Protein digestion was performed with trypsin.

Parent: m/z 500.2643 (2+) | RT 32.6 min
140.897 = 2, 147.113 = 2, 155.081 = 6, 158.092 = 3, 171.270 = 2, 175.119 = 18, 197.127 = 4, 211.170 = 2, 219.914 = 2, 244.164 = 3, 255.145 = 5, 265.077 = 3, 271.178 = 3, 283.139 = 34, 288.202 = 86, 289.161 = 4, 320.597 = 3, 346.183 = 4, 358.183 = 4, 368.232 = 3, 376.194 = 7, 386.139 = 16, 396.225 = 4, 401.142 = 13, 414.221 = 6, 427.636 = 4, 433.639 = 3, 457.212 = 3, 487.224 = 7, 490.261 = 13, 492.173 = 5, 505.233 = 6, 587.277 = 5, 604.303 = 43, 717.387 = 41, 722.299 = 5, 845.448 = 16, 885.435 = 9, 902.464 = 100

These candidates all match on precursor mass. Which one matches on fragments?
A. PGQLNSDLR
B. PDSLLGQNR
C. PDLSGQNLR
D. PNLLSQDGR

A - PGQLNSDLR. In terms of matched b and y ions, the counts are 10 for A, 3 for B, 3 for C and 2 for D.

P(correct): 99%
Fragment matches: y8 at 902.464, y2 at 288.202, y5 at 604.303, y6 at 717.387, b3 at 283.139, y1 at 175.119, y7 at 845.448, y4 at 490.261, y8-17 at 885.435, y7-18^2 at 414.221, b2 at 155.081, a3 at 255.145, y5-17 at 587.277, b4 at 396.225, y1-17 at 158.092, a4 at 368.232, y2-17 at 271.178